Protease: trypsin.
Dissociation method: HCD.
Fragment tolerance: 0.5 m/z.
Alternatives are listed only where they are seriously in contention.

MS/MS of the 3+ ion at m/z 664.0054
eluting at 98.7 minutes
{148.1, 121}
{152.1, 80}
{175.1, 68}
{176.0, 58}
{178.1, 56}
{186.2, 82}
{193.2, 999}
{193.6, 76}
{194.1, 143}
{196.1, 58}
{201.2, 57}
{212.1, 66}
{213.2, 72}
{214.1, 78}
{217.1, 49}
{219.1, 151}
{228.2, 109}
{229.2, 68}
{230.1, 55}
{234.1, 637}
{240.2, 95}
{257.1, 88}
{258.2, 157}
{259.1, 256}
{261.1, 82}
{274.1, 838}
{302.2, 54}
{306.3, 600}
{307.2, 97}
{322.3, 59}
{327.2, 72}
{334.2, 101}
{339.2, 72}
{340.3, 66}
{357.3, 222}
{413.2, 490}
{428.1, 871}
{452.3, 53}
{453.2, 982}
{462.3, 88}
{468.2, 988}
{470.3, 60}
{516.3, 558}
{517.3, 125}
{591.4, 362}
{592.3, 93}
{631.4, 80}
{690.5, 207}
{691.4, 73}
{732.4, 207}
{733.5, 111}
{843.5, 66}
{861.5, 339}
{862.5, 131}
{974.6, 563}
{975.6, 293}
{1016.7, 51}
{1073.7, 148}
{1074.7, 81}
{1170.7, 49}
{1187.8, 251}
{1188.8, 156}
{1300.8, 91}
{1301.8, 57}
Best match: [Carbamidomethyl]-YLQEVINVLETDGHFR
How sure: 75%
Fragment matches: 175.1 y1, 322.3 y2, 516.3 y4, 259.1 y4^2+, 631.4 y5, 732.4 y6, 861.5 y7, 974.6 y8, 1073.7 y9, 1187.8 y10, 1300.8 y11, 334.2 b2, 462.3 b3, 591.4 b4, 690.5 b5, 1016.7 b8, 843.5 y7-18, 1170.7 y10-17, 193.2 a1, 306.3 a2, 517.3 y4 13C, 592.3 b4 13C, 691.4 b5 13C, 733.5 y6 13C, 862.5 y7 13C, 975.6 y8 13C, 1074.7 y9 13C, 1188.8 y10 13C, 1301.8 y11 13C